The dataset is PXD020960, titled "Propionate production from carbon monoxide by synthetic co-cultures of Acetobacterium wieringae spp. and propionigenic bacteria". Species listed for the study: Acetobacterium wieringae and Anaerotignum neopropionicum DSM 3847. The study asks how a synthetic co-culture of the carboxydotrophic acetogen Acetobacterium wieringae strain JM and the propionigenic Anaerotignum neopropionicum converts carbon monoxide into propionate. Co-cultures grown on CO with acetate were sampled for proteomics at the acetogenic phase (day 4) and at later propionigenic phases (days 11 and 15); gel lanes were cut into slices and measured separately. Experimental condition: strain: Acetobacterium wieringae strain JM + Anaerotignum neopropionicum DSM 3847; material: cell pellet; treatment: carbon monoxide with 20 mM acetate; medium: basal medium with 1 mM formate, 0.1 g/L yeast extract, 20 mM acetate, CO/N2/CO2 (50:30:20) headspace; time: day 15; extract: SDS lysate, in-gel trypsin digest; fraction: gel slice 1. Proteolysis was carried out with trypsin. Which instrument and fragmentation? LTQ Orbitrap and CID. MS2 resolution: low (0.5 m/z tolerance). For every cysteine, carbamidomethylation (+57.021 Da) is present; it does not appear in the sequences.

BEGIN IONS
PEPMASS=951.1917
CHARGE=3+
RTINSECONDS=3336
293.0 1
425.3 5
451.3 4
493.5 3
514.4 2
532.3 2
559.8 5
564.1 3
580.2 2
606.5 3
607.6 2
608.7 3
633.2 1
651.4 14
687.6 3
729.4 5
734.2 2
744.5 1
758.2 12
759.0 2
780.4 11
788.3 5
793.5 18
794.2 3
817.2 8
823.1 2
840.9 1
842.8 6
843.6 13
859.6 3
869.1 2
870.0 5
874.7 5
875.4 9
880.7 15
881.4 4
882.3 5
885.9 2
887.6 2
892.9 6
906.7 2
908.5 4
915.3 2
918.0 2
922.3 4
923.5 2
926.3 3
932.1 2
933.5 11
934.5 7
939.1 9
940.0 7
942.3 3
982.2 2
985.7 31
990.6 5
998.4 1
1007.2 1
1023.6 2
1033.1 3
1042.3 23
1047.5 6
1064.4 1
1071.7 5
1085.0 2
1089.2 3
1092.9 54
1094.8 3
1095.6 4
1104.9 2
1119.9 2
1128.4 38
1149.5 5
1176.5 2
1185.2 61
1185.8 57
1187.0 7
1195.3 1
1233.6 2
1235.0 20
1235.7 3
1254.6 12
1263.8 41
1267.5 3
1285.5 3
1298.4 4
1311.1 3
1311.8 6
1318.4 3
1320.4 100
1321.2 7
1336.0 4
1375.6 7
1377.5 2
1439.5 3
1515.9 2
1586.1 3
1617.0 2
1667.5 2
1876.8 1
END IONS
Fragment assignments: 788.3 y7, 990.6 y9 +SD, 758.2 y14++, 793.5 y15++ +A, 985.7 y19++, 1042.3 y20++ +L, 1092.9 y21++ +T, 1128.4 y22++ +A, 1185.2 y23++ +N, 1235.0 y24++ +V, 1320.4 y26++ +NG, 880.7 y26+++, 651.4 b7-NH3 or y19-H2O+++, 1254.6 y25-H2O++ or y25-NH3++
Proposed sequence: IVNGVNATLDAVVAPVKEASDTLQDLAK
ID confidence: very strong
Could also be: -
Modifications: none
Theoretical neutral mass: 2850.5339 Da
Error: +6.8 ppm
Cleavages seen: 11 of 27
Precursor neutral mass: 2850.553 Da
Order not fixed by the main ion series: I1-V2, N3-G4, D10-V13, P15-A19, S20-D21, T22-K28